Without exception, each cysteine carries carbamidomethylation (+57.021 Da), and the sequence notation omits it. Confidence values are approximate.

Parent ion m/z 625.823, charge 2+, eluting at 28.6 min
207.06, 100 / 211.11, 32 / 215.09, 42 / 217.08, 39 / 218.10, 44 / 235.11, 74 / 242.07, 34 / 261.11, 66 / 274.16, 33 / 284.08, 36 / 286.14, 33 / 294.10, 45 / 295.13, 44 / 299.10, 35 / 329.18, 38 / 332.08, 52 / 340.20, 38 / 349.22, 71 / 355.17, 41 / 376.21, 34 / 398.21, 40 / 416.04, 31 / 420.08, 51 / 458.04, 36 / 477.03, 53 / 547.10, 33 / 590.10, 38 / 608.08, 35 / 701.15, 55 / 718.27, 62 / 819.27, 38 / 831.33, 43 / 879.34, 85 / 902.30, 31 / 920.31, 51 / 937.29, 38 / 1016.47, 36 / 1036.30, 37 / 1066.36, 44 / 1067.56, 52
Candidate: YANAIQITDNK, 99%
Modifications: none
Molecular formula: C54H87N15O19
Theoretical neutral mass: 1249.6303 Da
Intensity explained: 38%
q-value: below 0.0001
Organism: Bacillus subtilis
Order not fixed by the main ion series: Y1-A2, N10-K11
Fragment assignments:
mz,ion
207.06,a2
235.11,b2
349.22,b3
261.11,y2
718.27,y6
477.03,y4
420.08,b4
831.33,y7
217.08,b2-H2O
590.10,y5
1016.47,y9
376.21,y3
902.30,y8

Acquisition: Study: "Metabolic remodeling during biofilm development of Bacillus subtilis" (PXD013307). Organism: Bacillus subtilis subsp. subtilis NCIB 3610 = ATCC 6051 = DSM 10. Experimental condition: strain: NCIB 3610; material: pellicle biofilm cells; time: 32 h. Protein digestion was performed with trypsin. Method used for fragmentation: HCD. Fragment m/z values are accurate only to about 0.5.